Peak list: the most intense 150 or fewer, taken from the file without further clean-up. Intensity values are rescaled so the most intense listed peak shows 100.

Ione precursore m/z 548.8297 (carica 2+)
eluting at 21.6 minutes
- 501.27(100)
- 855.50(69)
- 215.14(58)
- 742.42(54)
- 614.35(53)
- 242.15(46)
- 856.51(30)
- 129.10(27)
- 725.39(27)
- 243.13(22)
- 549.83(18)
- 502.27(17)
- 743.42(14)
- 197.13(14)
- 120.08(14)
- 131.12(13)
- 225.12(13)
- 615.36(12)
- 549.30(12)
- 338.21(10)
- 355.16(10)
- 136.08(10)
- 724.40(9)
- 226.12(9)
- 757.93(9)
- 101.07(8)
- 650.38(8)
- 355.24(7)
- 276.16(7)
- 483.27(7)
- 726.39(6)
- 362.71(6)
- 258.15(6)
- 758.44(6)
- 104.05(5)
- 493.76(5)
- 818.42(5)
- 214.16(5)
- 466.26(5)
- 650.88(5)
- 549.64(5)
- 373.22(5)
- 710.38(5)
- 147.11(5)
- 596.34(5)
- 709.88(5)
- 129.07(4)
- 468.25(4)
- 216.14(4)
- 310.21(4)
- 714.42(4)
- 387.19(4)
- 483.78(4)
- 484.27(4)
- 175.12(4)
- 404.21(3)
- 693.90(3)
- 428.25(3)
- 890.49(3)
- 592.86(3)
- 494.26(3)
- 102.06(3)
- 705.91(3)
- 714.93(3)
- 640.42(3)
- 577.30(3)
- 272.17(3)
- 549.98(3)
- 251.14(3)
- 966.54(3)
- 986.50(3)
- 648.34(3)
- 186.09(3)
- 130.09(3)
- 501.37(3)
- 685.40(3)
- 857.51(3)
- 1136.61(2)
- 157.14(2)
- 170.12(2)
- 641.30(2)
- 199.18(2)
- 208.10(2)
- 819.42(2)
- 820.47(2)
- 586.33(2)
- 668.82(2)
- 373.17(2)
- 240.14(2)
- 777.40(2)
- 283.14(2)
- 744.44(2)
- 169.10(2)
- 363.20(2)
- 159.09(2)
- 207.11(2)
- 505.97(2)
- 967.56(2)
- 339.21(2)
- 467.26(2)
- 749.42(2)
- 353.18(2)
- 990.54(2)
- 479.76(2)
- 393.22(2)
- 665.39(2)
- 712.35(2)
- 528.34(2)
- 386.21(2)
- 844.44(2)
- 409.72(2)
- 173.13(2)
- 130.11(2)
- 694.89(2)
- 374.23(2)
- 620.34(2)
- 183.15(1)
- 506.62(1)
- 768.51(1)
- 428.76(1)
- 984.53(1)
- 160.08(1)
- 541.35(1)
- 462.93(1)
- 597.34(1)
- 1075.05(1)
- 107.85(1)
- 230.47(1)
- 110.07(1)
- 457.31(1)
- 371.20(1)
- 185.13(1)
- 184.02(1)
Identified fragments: y1 +R (175.12), y3 +PT (373.22), y4 +Q (501.27), y5 +L (614.35), y6 +A (685.40), y7 +G (742.42), y8 +L (855.50), y8^2+ (428.25), b2 +LQ (242.15), b3 +L (355.24), y4-H2O (483.27), y7-H2O (724.40), y7-NH3 (725.39), y7-H2O^2+ (362.71), y7-NH3^2+ (363.20), y9-NH3 (966.54), y9-NH3^2+ (483.78), b2-NH3 (225.12), b3-NH3 (338.21), b5-NH3 (466.26), a2 (214.16), GA internal (129.07), AL-CO internal (157.14), AL internal (185.13), QP internal (226.12), immonium Q (101.07), y3 isotope (374.23), y8^2+ isotope (428.76), b5-NH3 isotope (467.26), y4-H2O isotope (484.27), y4 isotope (502.27), y5 isotope (615.36), y7-NH3 isotope (726.39), y7 isotope (743.42), y8 isotope (856.51), y8 2nd isotope (857.51)
Proposed peptide: LQLGALQPTR
ID confidence: 0.99
Modified residues: none | Formula: C48H85N15O14 | Mass error: +4.4 ppm | Explained intensity: 56% | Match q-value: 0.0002 | Neutral mass: 1095.645 Da

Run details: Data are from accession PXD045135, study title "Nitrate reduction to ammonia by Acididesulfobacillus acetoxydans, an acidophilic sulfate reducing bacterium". Sample source (organism): Acididesulfobacillus acetoxydans. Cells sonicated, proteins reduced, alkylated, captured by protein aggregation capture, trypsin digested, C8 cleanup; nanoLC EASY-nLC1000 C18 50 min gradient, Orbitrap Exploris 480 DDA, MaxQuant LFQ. Sample conditions: strain: DSM 29876; material: cells; medium: anoxic basal medium with glycerol and yeast extract; time: mid-exponential phase; treatment: sulfate as electron acceptor (20 mM sulfate). The sample was digested using trypsin. Tandem mass spectra were obtained on Orbitrap Exploris 480 by means of HCD fragmentation.